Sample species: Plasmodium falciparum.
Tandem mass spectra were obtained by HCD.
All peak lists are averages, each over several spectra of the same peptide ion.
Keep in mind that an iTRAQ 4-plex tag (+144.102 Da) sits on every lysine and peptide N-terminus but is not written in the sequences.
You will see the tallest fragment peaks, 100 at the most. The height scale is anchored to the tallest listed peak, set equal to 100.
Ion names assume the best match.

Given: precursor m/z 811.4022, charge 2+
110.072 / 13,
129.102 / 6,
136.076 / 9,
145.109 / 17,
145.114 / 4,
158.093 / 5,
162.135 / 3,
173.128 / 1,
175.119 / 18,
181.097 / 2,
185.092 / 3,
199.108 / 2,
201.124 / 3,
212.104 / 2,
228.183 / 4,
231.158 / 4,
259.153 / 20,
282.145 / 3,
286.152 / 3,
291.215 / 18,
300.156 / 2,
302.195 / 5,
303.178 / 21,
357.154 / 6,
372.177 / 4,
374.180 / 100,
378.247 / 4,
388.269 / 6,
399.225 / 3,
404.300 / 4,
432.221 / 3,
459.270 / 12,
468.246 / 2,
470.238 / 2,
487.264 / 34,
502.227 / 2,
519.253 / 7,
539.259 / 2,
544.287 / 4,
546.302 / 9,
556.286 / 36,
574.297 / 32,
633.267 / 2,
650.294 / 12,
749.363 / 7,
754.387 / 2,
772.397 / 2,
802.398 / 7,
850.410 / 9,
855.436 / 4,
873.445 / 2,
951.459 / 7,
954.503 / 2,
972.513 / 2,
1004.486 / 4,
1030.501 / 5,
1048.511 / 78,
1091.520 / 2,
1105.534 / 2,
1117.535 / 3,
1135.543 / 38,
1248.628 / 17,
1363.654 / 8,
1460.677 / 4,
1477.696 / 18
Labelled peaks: 374.180 [b2], 1048.511 [y10], 1135.543 [y11], 556.286 [b4-H2O], 487.264 [b3], 574.297 [b4], 303.178 [y3], 259.153 [b1], 175.119 [y1], 145.109 [intact tag], 1248.628 [y12], 459.270 [a3], 650.294 [y6], 546.302 [a4], 850.410 [y8], 1363.654 [y13], 749.363 [y7], 519.253 [y5], 951.459 [y9], 802.398 [p-H2O++], 357.154 [b2-NH3], 158.093 [y1-NH3], 1030.501 [y10-H2O], 231.158 [a1], 855.436 [b7-H2O], 282.145 [int. PTT-H2O], 399.225 [int. LSPT], 1117.535 [y11-H2O], 432.221 [y4], 201.124 [int. LS], 286.152 [y3-NH3], 185.092 [int. SP], 954.503 [b8-H2O], 633.267 [y6-NH3], 502.227 [y5-NH3], 873.445 [b7], 199.108 [int. PT], 300.156 [int. PTT], 181.097 [int. PT-H2O], 972.513 [b8], 754.387 [b6-H2O], 772.397 [b6], 470.238 [b3-NH3], 173.128 [int. LS-CO]
Proposed peptide: NDLSPTTVMSEGAR
Assignment confidence: 99%
Other contenders: n/a
Modifications: only the fixed ones; Molecular formula: C63[13C]3H112N19[15N]O25S; Bond coverage: 12 of 13; Residues whose order the peaks leave open: G12-A13